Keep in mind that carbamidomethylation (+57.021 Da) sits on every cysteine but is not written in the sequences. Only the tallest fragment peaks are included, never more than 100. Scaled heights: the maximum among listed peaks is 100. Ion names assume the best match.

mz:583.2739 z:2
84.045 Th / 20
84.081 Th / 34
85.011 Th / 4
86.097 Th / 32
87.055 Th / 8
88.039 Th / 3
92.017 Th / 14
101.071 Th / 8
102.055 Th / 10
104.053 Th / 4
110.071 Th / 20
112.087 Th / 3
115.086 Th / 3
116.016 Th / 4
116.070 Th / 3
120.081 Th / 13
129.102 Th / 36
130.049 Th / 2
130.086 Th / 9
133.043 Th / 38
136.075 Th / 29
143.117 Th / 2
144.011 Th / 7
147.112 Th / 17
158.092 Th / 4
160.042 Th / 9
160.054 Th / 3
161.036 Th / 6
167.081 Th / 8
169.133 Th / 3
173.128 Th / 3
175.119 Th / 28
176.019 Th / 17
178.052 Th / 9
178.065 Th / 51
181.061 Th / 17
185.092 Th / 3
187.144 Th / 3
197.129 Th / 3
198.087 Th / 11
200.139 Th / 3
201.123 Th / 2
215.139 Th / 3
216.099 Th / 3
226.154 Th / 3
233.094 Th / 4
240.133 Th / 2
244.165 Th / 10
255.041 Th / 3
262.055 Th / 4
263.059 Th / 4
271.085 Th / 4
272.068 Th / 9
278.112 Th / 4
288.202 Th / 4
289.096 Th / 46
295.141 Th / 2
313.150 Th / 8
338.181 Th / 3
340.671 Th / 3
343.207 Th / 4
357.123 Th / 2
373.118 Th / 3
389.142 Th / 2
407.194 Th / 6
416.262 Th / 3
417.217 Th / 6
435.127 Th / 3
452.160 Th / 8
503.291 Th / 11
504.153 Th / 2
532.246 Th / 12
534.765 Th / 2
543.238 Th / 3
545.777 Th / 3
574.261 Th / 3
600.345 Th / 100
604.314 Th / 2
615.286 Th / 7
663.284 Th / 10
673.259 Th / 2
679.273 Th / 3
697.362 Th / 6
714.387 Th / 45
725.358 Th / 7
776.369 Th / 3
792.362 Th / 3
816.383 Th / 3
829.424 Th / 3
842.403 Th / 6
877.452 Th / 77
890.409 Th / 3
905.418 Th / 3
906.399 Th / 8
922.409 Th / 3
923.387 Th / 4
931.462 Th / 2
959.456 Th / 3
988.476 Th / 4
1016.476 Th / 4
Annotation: 175.119: y1 +R, 288.202: y2 +I, 416.262: y3 +Q, 503.291: y4 +S, 600.345: y5 +P, 714.387: y6 +N, 877.452: y7 +Y, 289.096: b2 +CQ, 452.160: b3 +Y, 158.092: y1-NH3, 697.362: y6-NH3, 988.476: y8-NH3, 271.085: b2-H2O, 272.068: b2-NH3, 133.043: a1, 167.081: internal PS-H2O, 185.092: internal PS, 198.087: internal SQ-H2O, 216.099: internal SQ, 278.112: internal YN, 295.141: internal PSQ-H2O, 313.150: internal PSQ, 84.045: Imm-Q-NH3, 86.097: Imm-L/I, 87.055: Imm-N, 101.071: Imm-Q, 112.087: Imm-R-NH3, 136.075: Imm-Y
Peptide candidates:
  CQYNPSQIR, probability 99%
Elemental formula: C48H76N16O16S | Calculated monoisotopic mass: 1164.5346 Da | Mass error: -1.2 ppm | Share of listed intensity explained: 52% | Bonds covered: 7 of 8 | From protein: LRP5_6 (MEDL_45091, A0A8S3TL55) | Position in protein: 605-613 | Protein's organism: Mytilus edulis

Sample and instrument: The origin of the sample is Mytilus edulis. Recorded for this sample: material: digestive gland mitochondria; extract: phosphoprotein enrichment; treatment: hypoxia-reoxygenation (10 min anoxia, 15 min reoxygenation). Digestion of the proteins employed trypsin. Mass spectrometer used: Q Exactive.